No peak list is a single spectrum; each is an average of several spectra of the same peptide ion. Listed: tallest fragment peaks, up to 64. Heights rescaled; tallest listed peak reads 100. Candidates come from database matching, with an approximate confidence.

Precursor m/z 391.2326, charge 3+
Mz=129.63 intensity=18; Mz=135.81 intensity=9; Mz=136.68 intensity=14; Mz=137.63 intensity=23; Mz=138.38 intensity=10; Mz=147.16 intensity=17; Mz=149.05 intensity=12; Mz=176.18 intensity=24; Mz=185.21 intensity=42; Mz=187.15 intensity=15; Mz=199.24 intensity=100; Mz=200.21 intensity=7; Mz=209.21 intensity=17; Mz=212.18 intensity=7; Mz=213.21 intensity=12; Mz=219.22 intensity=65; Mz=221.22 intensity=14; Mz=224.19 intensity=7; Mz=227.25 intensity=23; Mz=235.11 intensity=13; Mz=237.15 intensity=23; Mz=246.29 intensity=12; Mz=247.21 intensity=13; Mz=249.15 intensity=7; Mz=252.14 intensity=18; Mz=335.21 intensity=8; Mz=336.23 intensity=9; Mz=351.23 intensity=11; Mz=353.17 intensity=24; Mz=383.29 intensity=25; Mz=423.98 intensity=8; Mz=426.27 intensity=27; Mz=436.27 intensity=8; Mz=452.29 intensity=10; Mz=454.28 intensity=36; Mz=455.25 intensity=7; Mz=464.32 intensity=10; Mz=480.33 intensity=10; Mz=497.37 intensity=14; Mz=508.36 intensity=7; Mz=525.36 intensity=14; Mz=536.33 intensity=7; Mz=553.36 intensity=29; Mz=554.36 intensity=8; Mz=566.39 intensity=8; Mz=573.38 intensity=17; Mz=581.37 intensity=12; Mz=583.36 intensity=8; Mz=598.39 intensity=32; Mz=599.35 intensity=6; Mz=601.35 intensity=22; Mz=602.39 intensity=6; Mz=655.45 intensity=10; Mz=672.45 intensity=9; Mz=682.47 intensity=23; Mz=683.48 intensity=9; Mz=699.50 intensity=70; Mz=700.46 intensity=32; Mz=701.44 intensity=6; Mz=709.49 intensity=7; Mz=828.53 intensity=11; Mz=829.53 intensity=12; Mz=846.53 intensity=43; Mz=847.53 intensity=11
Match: IIVFTTNHVK (prob. 0.99)
Modifications: none
Elemental formula: C55H90N14O14
Intensity explained: 40%
Bond coverage: 8 of 9
Order taken from the database: none
Assigned peaks:
Mz=129.63 intensity=18 id=?; Mz=135.81 intensity=9 id=?; Mz=136.68 intensity=14 id=?; Mz=137.63 intensity=23 id=?; Mz=138.38 intensity=10 id=?; Mz=147.16 intensity=17 id=y1; Mz=149.05 intensity=12 id=?; Mz=176.18 intensity=24 id=?; Mz=185.21 intensity=42 id=?; Mz=187.15 intensity=15 id=?; Mz=199.24 intensity=100 id=a2; Mz=200.21 intensity=7 id=?; Mz=209.21 intensity=17 id=b2-H2O; Mz=212.18 intensity=7 id=?; Mz=213.21 intensity=12 id=?; Mz=219.22 intensity=65 id=?; Mz=221.22 intensity=14 id=?; Mz=224.19 intensity=7 id=?; Mz=227.25 intensity=23 id=b2; Mz=235.11 intensity=13 id=?; Mz=237.15 intensity=23 id=?; Mz=246.29 intensity=12 id=y2; Mz=247.21 intensity=13 id=?; Mz=249.15 intensity=7 id=y4²⁺; Mz=252.14 intensity=18 id=?; Mz=335.21 intensity=8 id=?; Mz=336.23 intensity=9 id=?; Mz=351.23 intensity=11 id=?; Mz=353.17 intensity=24 id=?; Mz=383.29 intensity=25 id=y3; Mz=423.98 intensity=8 id=y7²⁺; Mz=426.27 intensity=27 id=?; Mz=436.27 intensity=8 id=?; Mz=452.29 intensity=10 id=?; Mz=454.28 intensity=36 id=?; Mz=455.25 intensity=7 id=?; Mz=464.32 intensity=10 id=?; Mz=480.33 intensity=10 id=y4-NH3; Mz=497.37 intensity=14 id=y4; Mz=508.36 intensity=7 id=?; Mz=525.36 intensity=14 id=?; Mz=536.33 intensity=7 id=?; Mz=553.36 intensity=29 id=?; Mz=554.36 intensity=8 id=?; Mz=566.39 intensity=8 id=?; Mz=573.38 intensity=17 id=?; Mz=581.37 intensity=12 id=y5-NH3; Mz=583.36 intensity=8 id=?; Mz=598.39 intensity=32 id=y5; Mz=599.35 intensity=6 id=y5+i; Mz=601.35 intensity=22 id=?; Mz=602.39 intensity=6 id=?; Mz=655.45 intensity=10 id=?; Mz=672.45 intensity=9 id=?; Mz=682.47 intensity=23 id=?; Mz=683.48 intensity=9 id=?; Mz=699.50 intensity=70 id=y6; Mz=700.46 intensity=32 id=y6+i; Mz=701.44 intensity=6 id=?; Mz=709.49 intensity=7 id=?; Mz=828.53 intensity=11 id=y7-H2O; Mz=829.53 intensity=12 id=y7-NH3; Mz=846.53 intensity=43 id=y7; Mz=847.53 intensity=11 id=y7+i

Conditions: The sample was sourced from Zea mays. The experiment used HCD for fragmentation. Expect fragment mass errors of up to 0.5 m/z.